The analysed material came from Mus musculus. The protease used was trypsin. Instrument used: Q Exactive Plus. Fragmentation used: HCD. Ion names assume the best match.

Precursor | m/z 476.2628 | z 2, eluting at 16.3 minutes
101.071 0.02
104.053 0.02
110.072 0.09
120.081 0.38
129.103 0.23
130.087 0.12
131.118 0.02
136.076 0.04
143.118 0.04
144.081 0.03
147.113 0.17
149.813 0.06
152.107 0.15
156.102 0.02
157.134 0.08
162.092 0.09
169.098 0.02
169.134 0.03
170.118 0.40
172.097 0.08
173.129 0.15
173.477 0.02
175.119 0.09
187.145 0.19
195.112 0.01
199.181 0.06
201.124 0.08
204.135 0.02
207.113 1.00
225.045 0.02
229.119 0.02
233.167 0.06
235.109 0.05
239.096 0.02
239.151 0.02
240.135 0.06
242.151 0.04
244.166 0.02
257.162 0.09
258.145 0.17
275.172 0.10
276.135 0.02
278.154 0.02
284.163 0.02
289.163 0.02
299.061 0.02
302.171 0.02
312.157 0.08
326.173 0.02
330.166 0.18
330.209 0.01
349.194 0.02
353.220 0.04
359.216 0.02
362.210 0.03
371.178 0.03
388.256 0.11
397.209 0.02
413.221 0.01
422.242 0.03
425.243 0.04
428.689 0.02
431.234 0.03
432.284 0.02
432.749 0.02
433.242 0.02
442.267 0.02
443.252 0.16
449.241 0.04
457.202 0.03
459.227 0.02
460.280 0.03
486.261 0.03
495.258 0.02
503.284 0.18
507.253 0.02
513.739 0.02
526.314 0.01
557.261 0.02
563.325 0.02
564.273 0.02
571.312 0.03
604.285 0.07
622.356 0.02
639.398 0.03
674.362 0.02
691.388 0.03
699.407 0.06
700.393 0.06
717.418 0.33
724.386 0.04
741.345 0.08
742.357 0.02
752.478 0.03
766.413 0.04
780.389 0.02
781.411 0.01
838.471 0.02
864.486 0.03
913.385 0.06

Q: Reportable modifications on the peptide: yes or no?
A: Yes. The peptide carries the following: hydroxyisobutyrylation on K3.

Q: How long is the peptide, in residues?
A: Number of residues: 7.

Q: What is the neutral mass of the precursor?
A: Neutral mass = 2 × (m/z − 1.00728) = 950.511 Da.

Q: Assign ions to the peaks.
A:
147.113 y1+ +K
275.172 y2+ +Q
388.256 y3+ +L
503.284 y4+ +D
717.418 y5+ +K[+86.0368]
359.216 y5++
864.486 y6+ +F
432.749 y6++
235.109 b2+ +SF
449.241 b3+ +K[+86.0368]
564.273 b4+ +D
129.103 y1-H2O+
130.087 y1-NH3+
257.162 y2-H2O+
258.145 y2-NH3+
486.261 y4-NH3+
699.407 y5-H2O+
700.393 y5-NH3+
431.234 b3-H2O+
207.113 a2+
201.124 int DL-CO
229.119 int DL
242.151 int LQ
302.171 int K[+86.0368]D-CO
330.166 int K[+86.0368]D
362.210 int FK[+86.0368]
443.252 int K[+86.0368]DL
571.312 int K[+86.0368]DLQ
101.071 immonium Q
120.081 immonium F

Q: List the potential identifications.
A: SFK[+86.0368]DLQK
How sure: 0.90